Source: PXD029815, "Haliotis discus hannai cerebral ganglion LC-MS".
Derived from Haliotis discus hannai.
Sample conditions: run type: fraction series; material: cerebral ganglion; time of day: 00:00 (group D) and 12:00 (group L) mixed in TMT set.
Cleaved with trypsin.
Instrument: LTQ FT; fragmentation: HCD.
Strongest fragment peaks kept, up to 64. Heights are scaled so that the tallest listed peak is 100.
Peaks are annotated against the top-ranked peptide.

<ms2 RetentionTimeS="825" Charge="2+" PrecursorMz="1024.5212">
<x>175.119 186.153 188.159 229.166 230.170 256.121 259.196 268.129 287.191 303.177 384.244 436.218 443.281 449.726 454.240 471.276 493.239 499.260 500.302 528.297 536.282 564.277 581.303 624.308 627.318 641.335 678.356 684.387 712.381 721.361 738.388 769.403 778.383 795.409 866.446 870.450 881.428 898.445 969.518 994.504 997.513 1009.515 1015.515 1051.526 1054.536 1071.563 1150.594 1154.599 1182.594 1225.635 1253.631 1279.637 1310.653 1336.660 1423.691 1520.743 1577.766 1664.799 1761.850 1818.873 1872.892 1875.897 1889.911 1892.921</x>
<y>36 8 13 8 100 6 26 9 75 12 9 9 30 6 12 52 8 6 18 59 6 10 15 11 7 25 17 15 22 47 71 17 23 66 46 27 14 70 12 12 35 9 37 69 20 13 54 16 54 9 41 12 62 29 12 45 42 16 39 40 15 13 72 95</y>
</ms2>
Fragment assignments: 175.119 = y1 | 230.170 = intact tag | 259.196 = a1 | 268.129 = int. PGP[Oxidation] | 287.191 = b1 | 303.177 = y3 | 384.244 = b2 | 436.218 = int. PPGP[Oxidation]A | 443.281 = a3 | 471.276 = b3 | 493.239 = int. PPGP[Oxidation]AG | 500.302 = a4 | 528.297 = b4 | 624.308 = y7-NH3 | 641.335 = y7 | 684.387 = a6 | 712.381 = b6 | 721.361 = y8-NH3 | 738.388 = y8 | 769.403 = b7 | 778.383 = y9-NH3 | 795.409 = y9 | 866.446 = y10 | 870.450 = a8 | 881.428 = y20^2 | 898.445 = b8 | 969.518 = a9 | 994.504 = y11 | 997.513 = b9 | 1015.515 = p-H2O^2 | 1051.526 = y12 | 1054.536 = b10 | 1150.594 = y13 | 1154.599 = a11 | 1182.594 = b11 | 1225.635 = a12 | 1253.631 = b12 | 1279.637 = y14 | 1310.653 = b13 | 1336.660 = y15 | 1423.691 = y16 | 1520.743 = y17 | 1577.766 = y18 | 1664.799 = y19 | 1761.850 = y20
Peptide: [TMT6plex]-GPSGPSGEVGQAGPPGP[Oxidation]AGAR (uncertain)